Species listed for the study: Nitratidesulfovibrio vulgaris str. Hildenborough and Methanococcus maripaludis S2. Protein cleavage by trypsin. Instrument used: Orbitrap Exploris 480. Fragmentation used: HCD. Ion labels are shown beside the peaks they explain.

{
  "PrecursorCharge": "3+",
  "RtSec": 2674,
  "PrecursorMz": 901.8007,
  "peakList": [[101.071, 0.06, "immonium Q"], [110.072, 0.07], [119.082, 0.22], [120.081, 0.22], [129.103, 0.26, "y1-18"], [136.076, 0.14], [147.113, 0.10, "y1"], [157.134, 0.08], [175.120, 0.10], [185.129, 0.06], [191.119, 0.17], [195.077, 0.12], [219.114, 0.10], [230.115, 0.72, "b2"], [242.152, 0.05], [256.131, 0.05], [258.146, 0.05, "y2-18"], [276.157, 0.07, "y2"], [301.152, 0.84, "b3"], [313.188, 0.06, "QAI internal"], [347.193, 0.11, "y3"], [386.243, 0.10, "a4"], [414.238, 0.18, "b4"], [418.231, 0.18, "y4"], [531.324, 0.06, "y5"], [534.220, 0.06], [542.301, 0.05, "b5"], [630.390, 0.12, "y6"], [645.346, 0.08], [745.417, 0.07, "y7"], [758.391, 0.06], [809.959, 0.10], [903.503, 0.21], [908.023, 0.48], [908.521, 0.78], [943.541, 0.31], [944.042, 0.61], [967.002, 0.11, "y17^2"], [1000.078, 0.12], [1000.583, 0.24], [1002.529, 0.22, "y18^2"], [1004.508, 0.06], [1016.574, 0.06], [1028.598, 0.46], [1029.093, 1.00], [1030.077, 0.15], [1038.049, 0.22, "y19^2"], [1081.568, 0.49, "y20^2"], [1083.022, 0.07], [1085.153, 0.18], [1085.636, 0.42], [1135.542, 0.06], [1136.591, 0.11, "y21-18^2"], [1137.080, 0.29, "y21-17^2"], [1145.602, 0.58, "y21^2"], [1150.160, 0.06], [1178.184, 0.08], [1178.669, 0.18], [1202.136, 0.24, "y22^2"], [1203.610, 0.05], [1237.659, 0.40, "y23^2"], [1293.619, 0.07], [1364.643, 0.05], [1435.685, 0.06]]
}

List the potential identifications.
* TQAIQSAAESTEMLLRIDDVIAAEK (confidence 0.90)

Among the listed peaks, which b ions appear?
b2, b3, b4 and b5.

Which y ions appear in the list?
y1, y2, y3, y4, y5, y6, y7, y17, y18, y19, y20, y21, y22 and y23.